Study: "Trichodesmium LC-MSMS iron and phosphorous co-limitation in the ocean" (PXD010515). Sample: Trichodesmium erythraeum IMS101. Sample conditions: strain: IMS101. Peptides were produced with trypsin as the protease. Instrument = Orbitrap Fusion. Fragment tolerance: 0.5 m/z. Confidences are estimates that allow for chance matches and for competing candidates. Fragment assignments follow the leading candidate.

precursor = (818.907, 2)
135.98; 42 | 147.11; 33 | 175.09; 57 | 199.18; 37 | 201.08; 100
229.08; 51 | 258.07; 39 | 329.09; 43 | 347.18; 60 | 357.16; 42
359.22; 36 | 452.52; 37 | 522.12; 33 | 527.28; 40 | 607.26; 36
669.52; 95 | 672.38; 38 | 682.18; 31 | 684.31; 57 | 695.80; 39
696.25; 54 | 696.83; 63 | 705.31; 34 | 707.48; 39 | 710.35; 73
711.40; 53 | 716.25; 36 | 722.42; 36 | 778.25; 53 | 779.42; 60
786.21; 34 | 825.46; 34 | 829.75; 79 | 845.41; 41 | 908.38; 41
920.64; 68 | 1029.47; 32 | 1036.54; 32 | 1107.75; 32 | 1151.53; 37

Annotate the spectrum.
147.11 y1 +K; 347.18 y3 +SI; 722.42 y6 +LFD; 779.42 y7 +G; 908.38 y8 +E; 1036.54 y9 +K; 1151.53 y10 +D; 229.08 b2 +DL; 357.16 b3 +Q; 201.08 a2; 329.09 a3; 705.31 y12^2 or y6-17

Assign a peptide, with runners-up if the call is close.
DLQEDKEGLFDSIK
Certainty: firm, 99%

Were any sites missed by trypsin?
1, after K6.

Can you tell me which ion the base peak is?
m/z 201.08, ion a2, the first 2 residues (DL), charge 1+, minus CO.

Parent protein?
Argininosuccinate lyase (argH, Q118A3), residues 323 to 336.